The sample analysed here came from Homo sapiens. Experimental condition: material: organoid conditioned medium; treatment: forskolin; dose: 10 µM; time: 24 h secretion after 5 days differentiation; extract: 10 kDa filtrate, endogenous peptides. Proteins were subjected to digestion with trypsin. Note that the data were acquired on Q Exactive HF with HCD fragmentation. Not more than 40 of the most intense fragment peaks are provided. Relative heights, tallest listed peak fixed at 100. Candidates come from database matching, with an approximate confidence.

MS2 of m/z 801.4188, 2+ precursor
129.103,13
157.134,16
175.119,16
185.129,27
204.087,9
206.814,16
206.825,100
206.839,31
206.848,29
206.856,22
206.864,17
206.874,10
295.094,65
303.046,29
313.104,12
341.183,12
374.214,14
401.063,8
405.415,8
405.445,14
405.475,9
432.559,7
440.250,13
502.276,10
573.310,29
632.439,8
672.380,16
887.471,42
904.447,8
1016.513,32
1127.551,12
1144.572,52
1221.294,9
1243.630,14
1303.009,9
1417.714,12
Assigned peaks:
| m/z | ion |
|---|---|
| 175.119 | y1 |
| 374.214 | y3 |
| 502.276 | y4 |
| 573.310 | y5 |
| 672.380 | y6 |
| 887.471 | y8 |
| 1016.513 | y9 |
| 1144.572 | y10 |
| 1243.630 | y11 |
| 1417.714 | y13 |
| 185.129 | b2 |
| 1127.551 | y10-NH3 |
| 341.183 | b4-H2O |
| 440.250 | b5-H2O |
| 157.134 | a2 |
Best candidate: ALSSVQESQVAQQAR (very strong)
Mods: none
Molecular formula: C65H112N22O25
Calculated monoisotopic mass: 1600.8169 Da
Species: Homo sapiens